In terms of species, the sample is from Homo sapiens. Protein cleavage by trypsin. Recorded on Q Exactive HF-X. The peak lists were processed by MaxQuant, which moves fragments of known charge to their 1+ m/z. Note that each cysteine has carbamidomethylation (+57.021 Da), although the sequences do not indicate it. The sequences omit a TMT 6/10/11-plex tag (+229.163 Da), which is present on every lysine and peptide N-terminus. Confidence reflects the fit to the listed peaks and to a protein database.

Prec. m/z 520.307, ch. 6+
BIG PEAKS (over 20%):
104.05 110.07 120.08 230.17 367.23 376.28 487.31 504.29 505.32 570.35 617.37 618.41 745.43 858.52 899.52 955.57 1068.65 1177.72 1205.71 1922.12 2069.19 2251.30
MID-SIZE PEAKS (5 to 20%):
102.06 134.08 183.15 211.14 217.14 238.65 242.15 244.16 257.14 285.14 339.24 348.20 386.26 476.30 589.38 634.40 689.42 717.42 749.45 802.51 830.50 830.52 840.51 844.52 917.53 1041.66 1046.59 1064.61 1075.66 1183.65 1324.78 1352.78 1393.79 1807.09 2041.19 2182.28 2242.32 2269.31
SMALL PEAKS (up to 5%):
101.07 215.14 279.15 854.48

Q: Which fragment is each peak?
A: 101.07: imm. Q, 102.06: imm. E, 104.05: imm. M, 110.07: imm. H, 120.08: imm. F, 183.15: int. IP-CO, 211.14: int. IP, 230.17: whole tag, 242.15: int. LQ, 244.16: y2-H2O 2+, 257.14: int. HF-CO, 285.14: int. HF, 339.24: a1, 348.20: int. PIH, 367.23: b1, 376.28: y1, 476.30: a2, 487.31: y2-H2O, 504.29: b2, 505.32: y2, 570.35: int. PKD, 589.38: a3, 617.37: b3, 618.41: y3, 717.42: int. FPKD, 745.43: b4, 749.45: y4, 830.50: y5-H2O, 830.52: a5, 840.51: b5-H2O, 858.52: b5, 917.53: y19 3+, 955.57: b6, 1068.65: b7, 1177.72: a8, 1205.71: b8, 1352.78: b9, 1807.09: b11, 1922.12: b12, 2041.19: a13, 2069.19: b13, 2182.28: b14, 2251.30: b15-H2O, 2269.31: b15

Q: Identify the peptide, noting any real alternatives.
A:
#1 HHLQIPIHFPKDFLSVMLEK | very strong